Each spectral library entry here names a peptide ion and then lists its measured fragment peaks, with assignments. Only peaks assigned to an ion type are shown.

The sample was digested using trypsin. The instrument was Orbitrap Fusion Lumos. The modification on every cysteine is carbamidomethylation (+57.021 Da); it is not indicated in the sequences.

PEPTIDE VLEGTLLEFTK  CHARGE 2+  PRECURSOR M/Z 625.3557
102.0548,2 (E immonium)|120.0806,2 (F immonium)|129.1021,5 (y1-18)|130.0856,2 (y1-17)|147.1127,7 (y1)
185.1645,100 (a2)|187.0708,2 (internal EG)|213.1594,37 (b2)|215.1385,11 (internal TL)|230.1506,1 (y2-18)
243.1335,12 (internal LE)|248.1602,9 (y2)|249.1230,2 (internal FT)|270.1076,3 (internal EGT-18)|277.1179,2 (internal EF)
288.1181,4 (internal EGT)|300.1560,2 (internal LEG)|342.2018,3 (b3)|356.2202,2 (internal LLE)|377.2197,2 (y3-18)
385.2453,2 (internal GTLL)|390.2044,2 (internal LEF)|395.2277,23 (y3)|401.2031,6 (internal LEGT)|506.2604,5 (y4-18)
524.2709,25 (y4)|619.3411,1 (y5-18)|637.3531,27 (y5)|750.4397,16 (y6)|851.4886,10 (y7)
890.4985,5 (y8-18)|891.4855,2 (y8-17)|908.5062,57 (y8)|1019.5368,24 (y9-18)|1037.5494,90 (y9)
1132.6163,2 (y10-18)|1150.6310,17 (y10)
Posterior probability: 99%